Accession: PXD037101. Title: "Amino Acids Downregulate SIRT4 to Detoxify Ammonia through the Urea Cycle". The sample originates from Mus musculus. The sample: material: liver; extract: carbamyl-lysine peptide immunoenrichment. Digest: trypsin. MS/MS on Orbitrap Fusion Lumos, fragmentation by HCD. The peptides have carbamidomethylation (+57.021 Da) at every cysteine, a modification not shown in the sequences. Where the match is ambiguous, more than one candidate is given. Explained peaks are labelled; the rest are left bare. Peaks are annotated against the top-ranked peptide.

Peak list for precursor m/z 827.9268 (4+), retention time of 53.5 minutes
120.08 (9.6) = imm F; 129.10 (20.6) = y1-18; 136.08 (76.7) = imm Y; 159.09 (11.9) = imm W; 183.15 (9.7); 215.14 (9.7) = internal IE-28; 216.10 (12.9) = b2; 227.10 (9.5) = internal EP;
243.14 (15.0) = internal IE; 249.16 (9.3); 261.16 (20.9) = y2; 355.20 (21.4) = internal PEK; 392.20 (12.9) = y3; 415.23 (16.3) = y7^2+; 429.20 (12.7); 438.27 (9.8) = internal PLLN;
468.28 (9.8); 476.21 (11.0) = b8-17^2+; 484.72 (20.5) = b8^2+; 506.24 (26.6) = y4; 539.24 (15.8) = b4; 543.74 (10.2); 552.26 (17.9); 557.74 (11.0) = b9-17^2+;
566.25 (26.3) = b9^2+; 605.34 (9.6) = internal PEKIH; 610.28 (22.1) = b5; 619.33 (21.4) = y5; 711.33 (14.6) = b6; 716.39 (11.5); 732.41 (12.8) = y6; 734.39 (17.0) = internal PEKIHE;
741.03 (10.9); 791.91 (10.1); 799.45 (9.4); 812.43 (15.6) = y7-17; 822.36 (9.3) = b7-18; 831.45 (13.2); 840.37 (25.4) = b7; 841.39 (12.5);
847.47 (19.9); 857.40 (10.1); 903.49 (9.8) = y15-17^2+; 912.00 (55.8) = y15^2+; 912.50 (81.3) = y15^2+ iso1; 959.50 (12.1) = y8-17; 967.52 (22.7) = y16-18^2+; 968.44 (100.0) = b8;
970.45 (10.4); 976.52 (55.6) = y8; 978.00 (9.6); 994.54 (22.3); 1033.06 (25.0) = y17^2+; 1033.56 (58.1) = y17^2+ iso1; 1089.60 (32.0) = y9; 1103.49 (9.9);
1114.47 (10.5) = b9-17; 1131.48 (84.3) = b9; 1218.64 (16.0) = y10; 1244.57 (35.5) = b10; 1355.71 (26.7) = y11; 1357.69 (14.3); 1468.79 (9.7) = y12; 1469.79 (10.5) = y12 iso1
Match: TNWHATEQYIIEPEKIHELFPLLNMNK 0.99
Mods: none
Molecular formula: C152H230N38O43S
Backbone bonds with an ion: 20 of 26
Source protein: Dimethylglycine dehydrogenase, mitochondrial (Dmgdh, Q9DBT9)
Location: 147-173
Species: Mus musculus
Residues the ladder does not order: T1-N2, W3-H4, I11-E12, P13-K15, N26-K27